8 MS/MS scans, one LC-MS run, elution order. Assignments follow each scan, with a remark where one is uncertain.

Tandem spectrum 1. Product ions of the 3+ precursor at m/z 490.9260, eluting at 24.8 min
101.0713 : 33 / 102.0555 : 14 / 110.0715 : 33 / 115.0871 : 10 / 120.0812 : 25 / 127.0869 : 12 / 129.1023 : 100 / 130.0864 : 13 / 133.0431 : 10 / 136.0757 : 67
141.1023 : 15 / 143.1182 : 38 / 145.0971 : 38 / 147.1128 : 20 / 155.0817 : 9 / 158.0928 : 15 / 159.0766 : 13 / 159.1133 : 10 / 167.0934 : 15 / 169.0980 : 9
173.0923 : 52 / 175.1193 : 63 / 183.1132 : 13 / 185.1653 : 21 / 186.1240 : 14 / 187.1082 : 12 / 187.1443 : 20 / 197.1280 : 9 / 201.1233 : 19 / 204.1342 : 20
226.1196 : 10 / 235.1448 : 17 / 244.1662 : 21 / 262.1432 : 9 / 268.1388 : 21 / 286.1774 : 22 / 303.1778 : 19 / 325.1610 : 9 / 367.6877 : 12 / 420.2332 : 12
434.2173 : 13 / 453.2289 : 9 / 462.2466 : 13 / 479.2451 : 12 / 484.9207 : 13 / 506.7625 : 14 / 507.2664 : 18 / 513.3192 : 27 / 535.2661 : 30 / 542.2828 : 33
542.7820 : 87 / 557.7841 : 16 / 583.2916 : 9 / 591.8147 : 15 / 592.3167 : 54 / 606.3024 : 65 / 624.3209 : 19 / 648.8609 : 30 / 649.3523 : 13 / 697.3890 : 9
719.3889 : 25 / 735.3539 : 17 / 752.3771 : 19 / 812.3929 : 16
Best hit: (cam)-QRPGQQIATC(cam)VR - likely
Annotation:
101.0713 : 33 = imm(Q) / 102.0555 : 14 = none / 110.0715 : 33 = none / 115.0871 : 10 = none / 120.0812 : 25 = none / 127.0869 : 12 = none / 129.1023 : 100 = none / 130.0864 : 13 = none / 133.0431 : 10 = imm(C(cam)) / 136.0757 : 67 = none
141.1023 : 15 = none / 143.1182 : 38 = none / 145.0971 : 38 = none / 147.1128 : 20 = none / 155.0817 : 9 = none / 158.0928 : 15 = a1 / 159.0766 : 13 = none / 159.1133 : 10 = none / 167.0934 : 15 = none / 169.0980 : 9 = none
173.0923 : 52 = none / 175.1193 : 63 = y1 / 183.1132 : 13 = none / 185.1653 : 21 = none / 186.1240 : 14 = none / 187.1082 : 12 = none / 187.1443 : 20 = none / 197.1280 : 9 = none / 201.1233 : 19 = none / 204.1342 : 20 = none
226.1196 : 10 = none / 235.1448 : 17 = none / 244.1662 : 21 = none / 262.1432 : 9 = none / 268.1388 : 21 = y4++ / 286.1774 : 22 = int. IAT / 303.1778 : 19 = none / 325.1610 : 9 = b2-NH3 / 367.6877 : 12 = b6-H2O++ / 420.2332 : 12 = none
434.2173 : 13 = y3 / 453.2289 : 9 = none / 462.2466 : 13 = none / 479.2451 : 12 = none / 484.9207 : 13 = p-H2O+++ / 506.7625 : 14 = none / 507.2664 : 18 = none / 513.3192 : 27 = none / 535.2661 : 30 = y4 / 542.2828 : 33 = none
542.7820 : 87 = none / 557.7841 : 16 = none / 583.2916 : 9 = none / 591.8147 : 15 = none / 592.3167 : 54 = none / 606.3024 : 65 = y5 / 624.3209 : 19 = b5 / 648.8609 : 30 = none / 649.3523 : 13 = none / 697.3890 : 9 = none
719.3889 : 25 = y6 / 735.3539 : 17 = b6-NH3 / 752.3771 : 19 = b6 / 812.3929 : 16 = none

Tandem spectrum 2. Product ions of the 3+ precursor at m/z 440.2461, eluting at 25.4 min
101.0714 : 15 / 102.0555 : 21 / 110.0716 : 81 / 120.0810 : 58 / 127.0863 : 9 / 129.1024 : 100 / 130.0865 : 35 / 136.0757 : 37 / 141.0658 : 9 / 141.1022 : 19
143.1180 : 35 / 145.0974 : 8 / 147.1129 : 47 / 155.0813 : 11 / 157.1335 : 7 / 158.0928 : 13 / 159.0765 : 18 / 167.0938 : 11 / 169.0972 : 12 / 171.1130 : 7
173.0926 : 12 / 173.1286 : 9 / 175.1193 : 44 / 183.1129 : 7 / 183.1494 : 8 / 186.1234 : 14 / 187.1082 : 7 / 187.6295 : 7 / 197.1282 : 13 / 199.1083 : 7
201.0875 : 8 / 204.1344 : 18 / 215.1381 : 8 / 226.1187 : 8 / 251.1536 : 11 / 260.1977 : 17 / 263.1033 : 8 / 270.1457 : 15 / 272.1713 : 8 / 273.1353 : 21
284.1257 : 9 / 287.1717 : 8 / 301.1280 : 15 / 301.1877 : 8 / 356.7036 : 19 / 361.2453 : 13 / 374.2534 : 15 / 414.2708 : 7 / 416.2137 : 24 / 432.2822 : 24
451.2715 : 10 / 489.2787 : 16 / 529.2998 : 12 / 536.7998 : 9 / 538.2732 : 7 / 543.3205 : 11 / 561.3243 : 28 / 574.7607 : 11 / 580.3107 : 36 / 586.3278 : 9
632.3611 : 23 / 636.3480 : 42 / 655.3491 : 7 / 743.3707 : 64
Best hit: (cam)-TKEIGTAEATLK - probable
Elemental formula: C56H99N15O21
Error: +1.9 ppm
Annotation:
101.0714 : 15 = none / 102.0555 : 21 = imm(E) / 110.0716 : 81 = none / 120.0810 : 58 = none / 127.0863 : 9 = none / 129.1024 : 100 = y1-H2O / 130.0865 : 35 = y1-NH3 / 136.0757 : 37 = none / 141.0658 : 9 = none / 141.1022 : 19 = none
143.1180 : 35 = none / 145.0974 : 8 = none / 147.1129 : 47 = y1 / 155.0813 : 11 = none / 157.1335 : 7 = none / 158.0928 : 13 = none / 159.0765 : 18 = b1 / 167.0938 : 11 = none / 169.0972 : 12 = none / 171.1130 : 7 = none
173.0926 : 12 = none / 173.1286 : 9 = none / 175.1193 : 44 = none / 183.1129 : 7 = none / 183.1494 : 8 = none / 186.1234 : 14 = none / 187.1082 : 7 = none / 187.6295 : 7 = none / 197.1282 : 13 = none / 199.1083 : 7 = none
201.0875 : 8 = none / 204.1344 : 18 = none / 215.1381 : 8 = none / 226.1187 : 8 = none / 251.1536 : 11 = none / 260.1977 : 17 = y2 / 263.1033 : 8 = none / 270.1457 : 15 = b2-NH3 / 272.1713 : 8 = none / 273.1353 : 21 = none
284.1257 : 9 = none / 287.1717 : 8 = b2 / 301.1280 : 15 = none / 301.1877 : 8 = none / 356.7036 : 19 = none / 361.2453 : 13 = y3 / 374.2534 : 15 = none / 414.2708 : 7 = y4-H2O / 416.2137 : 24 = b3 / 432.2822 : 24 = y4
451.2715 : 10 = none / 489.2787 : 16 = none / 529.2998 : 12 = b4 / 536.7998 : 9 = none / 538.2732 : 7 = none / 543.3205 : 11 = none / 561.3243 : 28 = y5 / 574.7607 : 11 = none / 580.3107 : 36 = none / 586.3278 : 9 = none
632.3611 : 23 = y6 / 636.3480 : 42 = none / 655.3491 : 7 = none / 743.3707 : 64 = none

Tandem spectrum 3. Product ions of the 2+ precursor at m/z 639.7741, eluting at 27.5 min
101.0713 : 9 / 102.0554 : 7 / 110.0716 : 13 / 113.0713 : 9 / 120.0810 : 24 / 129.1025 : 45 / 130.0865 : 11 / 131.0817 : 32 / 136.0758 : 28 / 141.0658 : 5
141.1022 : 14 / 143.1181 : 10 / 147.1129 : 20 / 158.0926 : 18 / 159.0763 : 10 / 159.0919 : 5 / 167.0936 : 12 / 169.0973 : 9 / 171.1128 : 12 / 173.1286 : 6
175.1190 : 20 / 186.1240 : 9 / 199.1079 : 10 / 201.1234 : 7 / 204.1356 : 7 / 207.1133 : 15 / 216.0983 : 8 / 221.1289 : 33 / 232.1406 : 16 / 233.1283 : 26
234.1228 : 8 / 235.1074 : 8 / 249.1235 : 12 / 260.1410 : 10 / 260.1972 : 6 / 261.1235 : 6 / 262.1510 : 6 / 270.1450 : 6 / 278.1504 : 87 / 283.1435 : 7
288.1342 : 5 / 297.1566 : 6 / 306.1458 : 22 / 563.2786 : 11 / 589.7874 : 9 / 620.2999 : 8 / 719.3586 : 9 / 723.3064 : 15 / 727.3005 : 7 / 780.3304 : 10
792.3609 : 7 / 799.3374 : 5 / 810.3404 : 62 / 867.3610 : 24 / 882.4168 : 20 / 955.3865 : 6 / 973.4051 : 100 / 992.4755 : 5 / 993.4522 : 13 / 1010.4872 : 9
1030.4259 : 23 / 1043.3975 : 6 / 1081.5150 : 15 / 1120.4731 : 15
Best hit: (cam)-TFYSC(cam)TTEGR - likely
Annotation:
101.0713 : 9 = none / 102.0554 : 7 = imm(E) / 110.0716 : 13 = none / 113.0713 : 9 = none / 120.0810 : 24 = imm(F) / 129.1025 : 45 = none / 130.0865 : 11 = none / 131.0817 : 32 = a1 / 136.0758 : 28 = imm(Y) / 141.0658 : 5 = none
141.1022 : 14 = none / 143.1181 : 10 = none / 147.1129 : 20 = none / 158.0926 : 18 = y1-NH3 / 159.0763 : 10 = b1 / 159.0919 : 5 = none / 167.0936 : 12 = none / 169.0973 : 9 = none / 171.1128 : 12 = none / 173.1286 : 6 = none
175.1190 : 20 = y1 / 186.1240 : 9 = none / 199.1079 : 10 = none / 201.1234 : 7 = none / 204.1356 : 7 = none / 207.1133 : 15 = none / 216.0983 : 8 = none / 221.1289 : 33 = none / 232.1406 : 16 = y2 / 233.1283 : 26 = none
234.1228 : 8 = none / 235.1074 : 8 = none / 249.1235 : 12 = none / 260.1410 : 10 = none / 260.1972 : 6 = none / 261.1235 : 6 = none / 262.1510 : 6 = none / 270.1450 : 6 = none / 278.1504 : 87 = a2 / 283.1435 : 7 = none
288.1342 : 5 = b2-H2O / 297.1566 : 6 = none / 306.1458 : 22 = b2 / 563.2786 : 11 = y5 / 589.7874 : 9 = none / 620.2999 : 8 = none / 719.3586 : 9 = none / 723.3064 : 15 = y6 / 727.3005 : 7 = none / 780.3304 : 10 = none
792.3609 : 7 = none / 799.3374 : 5 = none / 810.3404 : 62 = y7 / 867.3610 : 24 = none / 882.4168 : 20 = none / 955.3865 : 6 = y8-H2O / 973.4051 : 100 = y8 / 992.4755 : 5 = none / 993.4522 : 13 = none / 1010.4872 : 9 = none
1030.4259 : 23 = none / 1043.3975 : 6 = none / 1081.5150 : 15 = none / 1120.4731 : 15 = y9

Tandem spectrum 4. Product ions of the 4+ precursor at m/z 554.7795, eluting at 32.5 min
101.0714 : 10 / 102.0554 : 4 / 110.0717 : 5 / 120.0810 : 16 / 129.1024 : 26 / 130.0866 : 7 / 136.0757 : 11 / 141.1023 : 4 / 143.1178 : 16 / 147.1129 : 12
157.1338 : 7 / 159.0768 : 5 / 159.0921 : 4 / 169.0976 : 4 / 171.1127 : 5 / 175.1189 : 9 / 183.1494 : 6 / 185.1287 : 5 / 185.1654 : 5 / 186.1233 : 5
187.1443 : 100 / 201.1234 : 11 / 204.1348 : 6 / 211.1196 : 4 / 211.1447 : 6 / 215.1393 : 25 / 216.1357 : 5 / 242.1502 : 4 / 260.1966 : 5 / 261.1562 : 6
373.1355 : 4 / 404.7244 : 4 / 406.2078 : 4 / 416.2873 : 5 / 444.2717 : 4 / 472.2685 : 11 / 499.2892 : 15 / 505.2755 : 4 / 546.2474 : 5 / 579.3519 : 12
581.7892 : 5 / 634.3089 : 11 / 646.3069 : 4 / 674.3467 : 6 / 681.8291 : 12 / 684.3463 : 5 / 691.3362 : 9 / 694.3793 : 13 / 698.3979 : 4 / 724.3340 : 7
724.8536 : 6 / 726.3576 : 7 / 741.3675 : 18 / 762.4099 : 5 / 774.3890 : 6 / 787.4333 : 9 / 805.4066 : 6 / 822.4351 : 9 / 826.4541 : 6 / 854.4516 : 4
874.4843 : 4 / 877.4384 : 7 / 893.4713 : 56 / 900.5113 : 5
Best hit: unassigned

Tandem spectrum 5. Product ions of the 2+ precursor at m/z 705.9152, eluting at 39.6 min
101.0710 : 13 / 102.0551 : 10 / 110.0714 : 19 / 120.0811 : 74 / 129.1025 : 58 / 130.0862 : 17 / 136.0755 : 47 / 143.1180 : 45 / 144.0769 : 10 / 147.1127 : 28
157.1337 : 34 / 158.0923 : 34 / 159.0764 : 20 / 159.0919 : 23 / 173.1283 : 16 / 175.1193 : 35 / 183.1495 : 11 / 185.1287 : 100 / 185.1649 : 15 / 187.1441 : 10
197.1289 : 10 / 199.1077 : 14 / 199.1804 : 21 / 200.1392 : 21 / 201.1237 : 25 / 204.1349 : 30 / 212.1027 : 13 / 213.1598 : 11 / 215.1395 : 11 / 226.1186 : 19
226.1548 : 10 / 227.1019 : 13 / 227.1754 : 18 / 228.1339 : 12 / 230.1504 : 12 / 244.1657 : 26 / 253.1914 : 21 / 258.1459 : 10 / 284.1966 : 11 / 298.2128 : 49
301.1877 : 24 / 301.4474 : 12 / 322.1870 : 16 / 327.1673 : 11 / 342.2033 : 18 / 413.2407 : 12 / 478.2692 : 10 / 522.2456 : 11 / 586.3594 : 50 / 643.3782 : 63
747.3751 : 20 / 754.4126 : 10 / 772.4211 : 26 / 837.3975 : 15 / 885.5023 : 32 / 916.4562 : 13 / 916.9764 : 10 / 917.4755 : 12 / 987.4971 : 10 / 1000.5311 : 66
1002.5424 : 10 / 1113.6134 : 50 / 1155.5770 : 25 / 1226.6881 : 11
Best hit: IAILDIE(cam)PQTLK - likely
Annotation:
101.0710 : 13 = imm(Q) / 102.0551 : 10 = none / 110.0714 : 19 = none / 120.0811 : 74 = none / 129.1025 : 58 = y1-H2O / 130.0862 : 17 = y1-NH3 / 136.0755 : 47 = none / 143.1180 : 45 = none / 144.0769 : 10 = none / 147.1127 : 28 = y1
157.1337 : 34 = a2 / 158.0923 : 34 = none / 159.0764 : 20 = none / 159.0919 : 23 = none / 173.1283 : 16 = none / 175.1193 : 35 = none / 183.1495 : 11 = none / 185.1287 : 100 = b2 / 185.1649 : 15 = none / 187.1441 : 10 = none
197.1289 : 10 = none / 199.1077 : 14 = none / 199.1804 : 21 = none / 200.1392 : 21 = none / 201.1237 : 25 = none / 204.1349 : 30 = none / 212.1027 : 13 = none / 213.1598 : 11 = none / 215.1395 : 11 = none / 226.1186 : 19 = none
226.1548 : 10 = none / 227.1019 : 13 = none / 227.1754 : 18 = none / 228.1339 : 12 = none / 230.1504 : 12 = none / 244.1657 : 26 = none / 253.1914 : 21 = none / 258.1459 : 10 = none / 284.1966 : 11 = none / 298.2128 : 49 = b3
301.1877 : 24 = none / 301.4474 : 12 = none / 322.1870 : 16 = none / 327.1673 : 11 = int. PQT / 342.2033 : 18 = int. ILD / 413.2407 : 12 = int. AILD / 478.2692 : 10 = none / 522.2456 : 11 = none / 586.3594 : 50 = y5 / 643.3782 : 63 = none
747.3751 : 20 = none / 754.4126 : 10 = y6-H2O / 772.4211 : 26 = y6 / 837.3975 : 15 = none / 885.5023 : 32 = y7 / 916.4562 : 13 = none / 916.9764 : 10 = none / 917.4755 : 12 = none / 987.4971 : 10 = none / 1000.5311 : 66 = y8
1002.5424 : 10 = none / 1113.6134 : 50 = y9 / 1155.5770 : 25 = none / 1226.6881 : 11 = y10

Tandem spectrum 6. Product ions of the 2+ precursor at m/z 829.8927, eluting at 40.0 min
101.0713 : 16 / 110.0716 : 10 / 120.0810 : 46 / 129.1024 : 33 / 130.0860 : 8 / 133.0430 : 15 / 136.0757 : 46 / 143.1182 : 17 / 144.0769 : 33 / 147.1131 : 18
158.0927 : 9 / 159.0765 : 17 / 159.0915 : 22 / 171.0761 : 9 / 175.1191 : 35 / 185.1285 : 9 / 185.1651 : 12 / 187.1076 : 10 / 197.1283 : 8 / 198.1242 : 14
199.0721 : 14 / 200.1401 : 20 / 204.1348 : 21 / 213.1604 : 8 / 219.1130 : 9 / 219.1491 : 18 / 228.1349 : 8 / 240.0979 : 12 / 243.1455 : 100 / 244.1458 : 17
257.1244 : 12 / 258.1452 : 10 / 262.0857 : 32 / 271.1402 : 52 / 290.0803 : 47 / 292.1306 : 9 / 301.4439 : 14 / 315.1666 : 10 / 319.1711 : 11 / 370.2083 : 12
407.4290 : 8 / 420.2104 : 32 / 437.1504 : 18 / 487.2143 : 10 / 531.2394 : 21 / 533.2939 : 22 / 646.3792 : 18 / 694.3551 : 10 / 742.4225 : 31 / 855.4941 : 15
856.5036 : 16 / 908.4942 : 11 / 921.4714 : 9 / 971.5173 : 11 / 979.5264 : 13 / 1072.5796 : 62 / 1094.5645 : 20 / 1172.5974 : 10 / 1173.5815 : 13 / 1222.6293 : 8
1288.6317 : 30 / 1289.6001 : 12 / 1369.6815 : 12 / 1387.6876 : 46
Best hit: C(cam)EFQDAYVLLSE(cam)K - likely
Annotation:
101.0713 : 16 = imm(Q) / 110.0716 : 10 = none / 120.0810 : 46 = imm(F) / 129.1024 : 33 = y1-H2O / 130.0860 : 8 = y1-NH3 / 133.0430 : 15 = a1 / 136.0757 : 46 = imm(Y) / 143.1182 : 17 = none / 144.0769 : 33 = none / 147.1131 : 18 = y1
158.0927 : 9 = none / 159.0765 : 17 = none / 159.0915 : 22 = none / 171.0761 : 9 = none / 175.1191 : 35 = none / 185.1285 : 9 = none / 185.1651 : 12 = none / 187.1076 : 10 = none / 197.1283 : 8 = none / 198.1242 : 14 = none
199.0721 : 14 = none / 200.1401 : 20 = none / 204.1348 : 21 = none / 213.1604 : 8 = none / 219.1130 : 9 = none / 219.1491 : 18 = none / 228.1349 : 8 = none / 240.0979 : 12 = none / 243.1455 : 100 = none / 244.1458 : 17 = none
257.1244 : 12 = none / 258.1452 : 10 = none / 262.0857 : 32 = a2 / 271.1402 : 52 = none / 290.0803 : 47 = b2 / 292.1306 : 9 = none / 301.4439 : 14 = none / 315.1666 : 10 = y2-H2O / 319.1711 : 11 = none / 370.2083 : 12 = none
407.4290 : 8 = none / 420.2104 : 32 = y3 / 437.1504 : 18 = b3 / 487.2143 : 10 = none / 531.2394 : 21 = none / 533.2939 : 22 = y4 / 646.3792 : 18 = y5 / 694.3551 : 10 = none / 742.4225 : 31 = none / 855.4941 : 15 = none
856.5036 : 16 = none / 908.4942 : 11 = y7 / 921.4714 : 9 = none / 971.5173 : 11 = none / 979.5264 : 13 = y8 / 1072.5796 : 62 = none / 1094.5645 : 20 = y9 / 1172.5974 : 10 = none / 1173.5815 : 13 = none / 1222.6293 : 8 = y10
1288.6317 : 30 = none / 1289.6001 : 12 = none / 1369.6815 : 12 = y11 / 1387.6876 : 46 = none

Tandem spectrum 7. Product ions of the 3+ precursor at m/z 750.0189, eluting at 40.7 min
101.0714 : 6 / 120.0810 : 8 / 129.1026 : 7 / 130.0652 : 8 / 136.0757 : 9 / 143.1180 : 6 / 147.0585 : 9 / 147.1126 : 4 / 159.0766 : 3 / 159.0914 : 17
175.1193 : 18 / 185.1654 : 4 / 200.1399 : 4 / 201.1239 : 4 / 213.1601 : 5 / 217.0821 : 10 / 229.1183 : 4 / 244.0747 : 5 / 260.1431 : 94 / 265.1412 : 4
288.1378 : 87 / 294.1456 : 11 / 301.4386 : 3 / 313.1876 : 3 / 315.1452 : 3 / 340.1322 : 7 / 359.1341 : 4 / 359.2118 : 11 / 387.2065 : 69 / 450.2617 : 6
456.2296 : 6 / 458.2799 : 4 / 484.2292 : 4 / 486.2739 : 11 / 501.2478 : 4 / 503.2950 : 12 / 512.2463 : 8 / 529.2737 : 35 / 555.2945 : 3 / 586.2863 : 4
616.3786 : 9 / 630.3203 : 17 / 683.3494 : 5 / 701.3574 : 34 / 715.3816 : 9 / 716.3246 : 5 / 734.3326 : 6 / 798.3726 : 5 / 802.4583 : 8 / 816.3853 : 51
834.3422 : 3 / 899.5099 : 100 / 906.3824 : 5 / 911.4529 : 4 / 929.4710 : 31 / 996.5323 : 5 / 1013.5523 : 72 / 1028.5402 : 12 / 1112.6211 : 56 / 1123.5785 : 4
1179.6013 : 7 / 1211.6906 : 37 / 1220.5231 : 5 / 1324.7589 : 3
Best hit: TDLGPSYN(deam)GWQVLDATPQER - probable
Elemental formula: C98H146N26O35
Error: -4.2 ppm
Annotation:
101.0714 : 6 = imm(Q) / 120.0810 : 8 = none / 129.1026 : 7 = none / 130.0652 : 8 = none / 136.0757 : 9 = imm(Y) / 143.1180 : 6 = none / 147.0585 : 9 = none / 147.1126 : 4 = none / 159.0766 : 3 = none / 159.0914 : 17 = imm(W)
175.1193 : 18 = y1 / 185.1654 : 4 = none / 200.1399 : 4 = none / 201.1239 : 4 = none / 213.1601 : 5 = none / 217.0821 : 10 = b2 / 229.1183 : 4 = none / 244.0747 : 5 = none / 260.1431 : 94 = none / 265.1412 : 4 = y4++
288.1378 : 87 = none / 294.1456 : 11 = none / 301.4386 : 3 = none / 313.1876 : 3 = none / 315.1452 : 3 = none / 340.1322 : 7 = none / 359.1341 : 4 = int. N(deam)GW / 359.2118 : 11 = none / 387.2065 : 69 = none / 450.2617 : 6 = none
456.2296 : 6 = y8-H2O++ / 458.2799 : 4 = none / 484.2292 : 4 = none / 486.2739 : 11 = none / 501.2478 : 4 = none / 503.2950 : 12 = none / 512.2463 : 8 = y4-NH3 / 529.2737 : 35 = y4 / 555.2945 : 3 = none / 586.2863 : 4 = none
616.3786 : 9 = none / 630.3203 : 17 = y5 / 683.3494 : 5 = y6-H2O / 701.3574 : 34 = y6 / 715.3816 : 9 = none / 716.3246 : 5 = b7-H2O / 734.3326 : 6 = b7 / 798.3726 : 5 = y7-H2O / 802.4583 : 8 = none / 816.3853 : 51 = y7
834.3422 : 3 = none / 899.5099 : 100 = none / 906.3824 : 5 = b9 / 911.4529 : 4 = y8-H2O / 929.4710 : 31 = y8 / 996.5323 : 5 = none / 1013.5523 : 72 = none / 1028.5402 : 12 = y9 / 1112.6211 : 56 = none / 1123.5785 : 4 = none
1179.6013 : 7 = none / 1211.6906 : 37 = none / 1220.5231 : 5 = b11 / 1324.7589 : 3 = none

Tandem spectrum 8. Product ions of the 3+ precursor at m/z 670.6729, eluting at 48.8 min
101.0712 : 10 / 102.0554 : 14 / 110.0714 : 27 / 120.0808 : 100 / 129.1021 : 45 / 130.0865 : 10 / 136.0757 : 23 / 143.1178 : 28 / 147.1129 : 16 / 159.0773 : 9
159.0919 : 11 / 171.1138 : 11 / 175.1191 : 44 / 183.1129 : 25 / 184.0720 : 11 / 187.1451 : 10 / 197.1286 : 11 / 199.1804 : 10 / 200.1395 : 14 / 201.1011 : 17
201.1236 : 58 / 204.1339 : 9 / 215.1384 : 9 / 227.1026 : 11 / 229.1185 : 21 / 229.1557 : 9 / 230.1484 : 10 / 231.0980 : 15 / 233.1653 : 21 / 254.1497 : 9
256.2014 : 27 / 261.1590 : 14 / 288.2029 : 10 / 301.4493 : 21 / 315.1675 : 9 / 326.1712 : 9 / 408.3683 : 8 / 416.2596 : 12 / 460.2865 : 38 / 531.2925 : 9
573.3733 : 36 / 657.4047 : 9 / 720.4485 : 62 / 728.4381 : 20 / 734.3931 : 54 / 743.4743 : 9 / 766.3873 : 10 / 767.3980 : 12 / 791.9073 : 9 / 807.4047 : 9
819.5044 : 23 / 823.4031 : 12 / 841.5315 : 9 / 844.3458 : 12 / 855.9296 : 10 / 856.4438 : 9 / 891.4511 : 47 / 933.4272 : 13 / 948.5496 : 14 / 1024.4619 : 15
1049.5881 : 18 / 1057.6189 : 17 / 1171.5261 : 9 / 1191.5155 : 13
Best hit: EVAQDPEAVTEVFLTALR with a sodium ion in place of a proton (+21.982 Da) (unlocalised) - probable
Annotation:
101.0712 : 10 = imm(Q) / 102.0554 : 14 = a1 / 110.0714 : 27 = none / 120.0808 : 100 = imm(F) / 129.1021 : 45 = none / 130.0865 : 10 = none / 136.0757 : 23 = none / 143.1178 : 28 = int. VA-CO / 147.1129 : 16 = none / 159.0773 : 9 = none
159.0919 : 11 = none / 171.1138 : 11 = int. VA / 175.1191 : 44 = y1 / 183.1129 : 25 = none / 184.0720 : 11 = none / 187.1451 : 10 = int. LT-CO / 197.1286 : 11 = int. LT-H2O / 199.1804 : 10 = none / 200.1395 : 14 = none / 201.1011 : 17 = none
201.1236 : 58 = a2 / 204.1339 : 9 = none / 215.1384 : 9 = int. LT / 227.1026 : 11 = none / 229.1185 : 21 = b2 / 229.1557 : 9 = none / 230.1484 : 10 = none / 231.0980 : 15 = int. TE / 233.1653 : 21 = int. FL-CO / 254.1497 : 9 = none
256.2014 : 27 = none / 261.1590 : 14 = int. FL / 288.2029 : 10 = y2 / 301.4493 : 21 = none / 315.1675 : 9 = none / 326.1712 : 9 = none / 408.3683 : 8 = none / 416.2596 : 12 = none / 460.2865 : 38 = y4 / 531.2925 : 9 = none
573.3733 : 36 = y5 / 657.4047 : 9 = none / 720.4485 : 62 = y6 / 728.4381 : 20 = none / 734.3931 : 54 = y13++ / 743.4743 : 9 = none / 766.3873 : 10 = none / 767.3980 : 12 = none / 791.9073 : 9 = y14++ / 807.4047 : 9 = none
819.5044 : 23 = y7 / 823.4031 : 12 = none / 841.5315 : 9 = none / 844.3458 : 12 = b8-H2O / 855.9296 : 10 = y15++ / 856.4438 : 9 = none / 891.4511 : 47 = y16++ / 933.4272 : 13 = none / 948.5496 : 14 = y8 / 1024.4619 : 15 = none
1049.5881 : 18 = y9 / 1057.6189 : 17 = none / 1171.5261 : 9 = none / 1191.5155 : 13 = b11

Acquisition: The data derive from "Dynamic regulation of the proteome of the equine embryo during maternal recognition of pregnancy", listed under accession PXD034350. Sample organism: Equus caballus. Sample details: material: embryo (conceptus). Digestion: trypsin. Spectra from Q Exactive HF, fragmentation method HCD.